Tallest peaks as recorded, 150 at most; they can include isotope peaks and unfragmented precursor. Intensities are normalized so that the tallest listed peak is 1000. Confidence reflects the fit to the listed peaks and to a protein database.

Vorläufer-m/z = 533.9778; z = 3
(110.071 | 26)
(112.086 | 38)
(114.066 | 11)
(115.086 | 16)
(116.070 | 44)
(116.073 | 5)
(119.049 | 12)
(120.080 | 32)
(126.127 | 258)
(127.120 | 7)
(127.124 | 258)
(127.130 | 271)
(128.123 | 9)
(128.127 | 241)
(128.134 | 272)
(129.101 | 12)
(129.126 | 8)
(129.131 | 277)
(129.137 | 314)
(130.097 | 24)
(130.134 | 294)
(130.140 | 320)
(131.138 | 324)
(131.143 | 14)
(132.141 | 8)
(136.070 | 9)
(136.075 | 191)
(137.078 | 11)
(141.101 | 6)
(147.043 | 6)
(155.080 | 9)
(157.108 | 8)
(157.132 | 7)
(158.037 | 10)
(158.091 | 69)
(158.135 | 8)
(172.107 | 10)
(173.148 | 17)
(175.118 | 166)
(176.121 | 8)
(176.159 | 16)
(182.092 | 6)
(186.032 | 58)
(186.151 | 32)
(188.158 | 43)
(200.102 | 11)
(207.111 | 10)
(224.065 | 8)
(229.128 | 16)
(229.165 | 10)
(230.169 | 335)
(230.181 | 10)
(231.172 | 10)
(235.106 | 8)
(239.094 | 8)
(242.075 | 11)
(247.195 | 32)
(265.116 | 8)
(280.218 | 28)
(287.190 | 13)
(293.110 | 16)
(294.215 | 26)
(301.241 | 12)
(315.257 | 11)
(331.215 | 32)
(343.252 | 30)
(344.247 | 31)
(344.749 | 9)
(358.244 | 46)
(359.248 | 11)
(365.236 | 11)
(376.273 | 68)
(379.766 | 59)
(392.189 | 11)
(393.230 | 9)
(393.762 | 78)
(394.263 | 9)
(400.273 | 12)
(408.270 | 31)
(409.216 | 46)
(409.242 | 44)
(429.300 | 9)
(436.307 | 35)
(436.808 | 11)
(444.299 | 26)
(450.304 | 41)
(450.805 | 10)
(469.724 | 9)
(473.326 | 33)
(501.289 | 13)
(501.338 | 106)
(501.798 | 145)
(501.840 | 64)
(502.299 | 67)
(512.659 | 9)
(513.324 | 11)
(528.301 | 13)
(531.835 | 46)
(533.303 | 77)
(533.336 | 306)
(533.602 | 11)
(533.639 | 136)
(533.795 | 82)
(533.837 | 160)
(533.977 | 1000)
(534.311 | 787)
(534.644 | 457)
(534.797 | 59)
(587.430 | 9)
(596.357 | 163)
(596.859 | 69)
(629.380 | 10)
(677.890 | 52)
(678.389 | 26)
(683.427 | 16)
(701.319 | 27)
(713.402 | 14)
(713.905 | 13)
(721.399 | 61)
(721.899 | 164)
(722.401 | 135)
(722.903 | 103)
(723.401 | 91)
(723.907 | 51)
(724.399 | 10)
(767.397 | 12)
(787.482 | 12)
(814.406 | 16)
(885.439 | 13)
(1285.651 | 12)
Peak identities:
prec^3: 533.977
prec^3+i: 534.311
prec^3+2i: 534.644
cleaved tag: 230.169
reporter: 131.138
reporter: 130.140
reporter: 129.137
reporter: 130.134
reporter: 129.131
reporter: 128.134
reporter: 127.130
reporter: 126.127
reporter: 127.124
reporter: 128.127
immonium Y: 136.075
y1: 175.118
b6^2: 596.357
b3^2: 393.762
y1-17: 158.091
b6^2+i: 596.859
b7^2: 677.890
y3: 409.216
b5^2: 531.835
b2^2: 358.244
b4^2: 450.304
immonium R-17: 112.086
y5: 701.319
b1^2: 294.215
b7^2+i: 678.389
y2-17: 229.128
y6: 814.406
b8^2: 713.402
reporter: 131.143
y7: 885.439
b8^2+i: 713.905
prec-17^3: 528.301
y3-17: 392.189
immonium Y+i: 137.078
b4^2+i: 450.805
cleaved tag+i: 231.172
reporter: 128.123
b1: 587.430
b3^2+i: 394.263
reporter: 129.126
y1+i: 176.121
y1-18: 157.108
reporter+i: 132.141
reporter: 127.120
Candidate sequences:
  (+229.16)-K(+229.16)QALYEYAR, probability 99%
Modifications: a TMT 6/10/11-plex tag on the N-terminus and a TMT 6/10/11-plex tag on K1
Elemental formula: C68[13C]8H120N16[15N]2O19
Monoisotopic mass: 1598.9186 Da
Intensity explained: 69%
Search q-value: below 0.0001
Stretches of unproven order: none

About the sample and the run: The study's record names Mus musculus and Rattus norvegicus. The peptides result from digestion with trypsin. For these measurements the instrument was Q Exactive HF.